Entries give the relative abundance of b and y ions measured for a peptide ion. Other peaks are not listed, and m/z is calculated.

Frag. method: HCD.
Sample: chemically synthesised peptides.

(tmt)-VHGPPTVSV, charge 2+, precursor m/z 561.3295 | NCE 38
118.086	6	y1
205.118	29	y2
310.690	100	b4 2+
329.239	22	b1
359.216	6	b5 2+
409.740	43	b6 2+
459.274	8	b7 2+
466.298	51	b2
502.287	2	y5
502.790	6	b8 2+
523.319	100	b3
599.340	6	y6
620.372	10	b4
818.472	10	b6
917.541	4	b7

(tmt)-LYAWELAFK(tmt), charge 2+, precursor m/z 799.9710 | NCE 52
343.254	100	b1
376.276	20	y1
506.318	66	b2
523.344	12	y2
577.355	43	b3
594.381	7	y3
707.465	2	y4
763.434	9	b4
892.477	8	b5

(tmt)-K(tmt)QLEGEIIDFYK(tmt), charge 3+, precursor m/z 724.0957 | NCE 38
294.218	3	b1 2+
358.247	12	b2 2+
376.276	24	y1
414.789	8	b3 2+
479.310	24	b4 2+
507.821	12	b5 2+
539.339	22	y2
572.342	100	b6 2+
587.428	4	b1
628.884	34	b7 2+
685.426	10	b8 2+
686.407	29	y3
715.487	3	b2
742.940	37	b9 2+
801.434	25	y4
816.474	2	b10 2+
828.571	1	b3
914.518	13	y5
957.613	2	b4
1014.635	1	b5
1027.603	4	y6
1143.677	6	b6
1213.667	3	y8
1256.761	2	b7
1342.709	1	y9
1484.872	2	b9

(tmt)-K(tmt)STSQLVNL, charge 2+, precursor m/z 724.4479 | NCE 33
246.145	11	y2
345.213	2	y3
431.774	2	b4 2+
495.803	44	b5 2+
552.345	100	b6 2+
587.428	2	b1
601.879	97	b7 2+
658.901	57	b8 2+
775.508	1	b3
862.540	2	b4
990.598	6	b5
1103.682	8	b6
1202.751	6	b7

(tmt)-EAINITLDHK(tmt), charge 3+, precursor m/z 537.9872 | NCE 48
257.171	28	y2 2+
314.684	6	y3 2+
359.213	49	b1
376.276	69	y1
430.250	100	b2
513.335	37	y2
543.334	50	b3
628.362	7	y3
657.377	62	b4
741.446	3	y4
770.461	5	b5
842.493	2	y5
871.509	1	b6

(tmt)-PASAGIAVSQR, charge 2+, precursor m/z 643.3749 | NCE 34
175.119	100	y1
303.178	11	y2
327.223	3	b1
390.210	17	y3
398.260	45	b2
485.292	33	b3
489.278	8	y4
556.329	27	b4
560.315	17	y5
613.351	57	b5
673.399	6	y6
726.435	55	b6
730.421	29	y7
797.472	81	b7
801.458	25	y8
888.490	36	y9
896.540	45	b8
959.527	20	y10
983.572	15	b9

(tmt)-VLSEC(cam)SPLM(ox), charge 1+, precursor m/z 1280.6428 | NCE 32
166.053	5	y1
279.137	3	y2
329.239	42	b1
376.190	24	y3
442.323	44	b2
463.222	6	y4
529.355	30	b3
623.253	2	y5
658.397	59	b4
818.428	77	b5
905.460	100	b6
952.411	1	y8
1002.513	6	b7
1115.597	30	b8

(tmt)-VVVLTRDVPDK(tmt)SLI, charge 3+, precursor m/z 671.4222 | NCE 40
132.102	4	y1
245.186	3	y2
329.239	90	b1
428.307	65	b2
449.308	14	b6 2+
451.281	13	y6 2+
506.821	100	b7 2+
527.375	79	b3
556.355	11	b8 2+
604.882	4	b9 2+
636.380	3	y9 2+
640.460	57	b4
662.395	92	b10 2+
686.904	5	y10 2+
689.476	71	y4
741.507	13	b5
743.446	7	y11 2+
792.980	11	y12 2+
804.503	10	y5
842.514	22	y13 2+
901.556	59	y6
1000.624	16	y7
1012.635	8	b7
1111.704	5	b8
1115.651	8	y8
1323.783	3	b10

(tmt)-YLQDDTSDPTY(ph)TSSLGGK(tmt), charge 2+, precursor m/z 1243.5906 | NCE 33
376.276	24	y1
393.234	32	b1
433.297	22	y2
490.319	50	y3
506.318	27	b2
603.403	14	y4
634.376	19	b3
690.435	12	y5
749.403	42	b4
777.467	15	y6
864.430	49	b5
878.514	16	y7
965.478	12	b6
1052.510	11	b7
1121.544	7	y8
1167.537	100	b8
1222.592	7	y9
1319.645	64	y10
1434.672	5	y11
1521.703	4	y12
1622.751	7	y13
1737.778	4	y14

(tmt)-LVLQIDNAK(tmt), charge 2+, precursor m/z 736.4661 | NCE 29
343.254	72	b1
376.276	26	y1
442.323	89	b2
447.313	15	y2
555.407	56	b3
561.356	100	y3
676.383	53	y4
683.465	69	b4
789.467	58	y5
796.549	42	b5
911.576	86	b6
917.525	57	y6
1025.619	10	b7
1030.609	89	y7
1096.656	21	b8
1129.678	63	y8

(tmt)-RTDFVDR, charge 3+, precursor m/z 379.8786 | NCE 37
175.119	75	y1
193.639	9	b1 2+
244.163	5	b2 2+
290.146	30	y2
301.677	100	b3 2+
375.211	12	b4 2+
386.271	2	b1
389.214	30	y3
424.745	4	b5 2+
482.258	7	b6 2+
487.319	1	b2
536.283	33	y4
602.346	4	b3
651.310	6	y5
749.414	2	b4
752.357	7	y6

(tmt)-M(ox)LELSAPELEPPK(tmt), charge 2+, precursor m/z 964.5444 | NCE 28
376.276	14	y1
377.206	7	b1
473.328	7	y2
490.290	3	b2
555.324	4	y8 2+
570.381	100	y3
619.332	8	b3
699.424	5	y4
732.416	8	b4
812.508	4	y5
819.448	8	b5
890.485	22	b6
1038.603	23	y7
1109.640	4	y8
1116.581	2	b8
1196.672	5	y9
1229.665	2	b9
1309.756	2	y10
1358.708	20	b10
1438.799	1	y11

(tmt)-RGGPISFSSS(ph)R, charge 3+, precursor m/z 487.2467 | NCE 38
175.119	65	y1
193.639	18	b1 2+
222.150	13	b2 2+
250.661	39	b3 2+
299.187	89	b4 2+
355.729	53	b5 2+
386.271	11	b1
399.245	92	b6 2+
472.779	65	b7 2+
500.314	13	b3
516.295	100	b8 2+
559.811	11	b9 2+
597.367	8	b4
710.451	11	b5
797.483	18	b6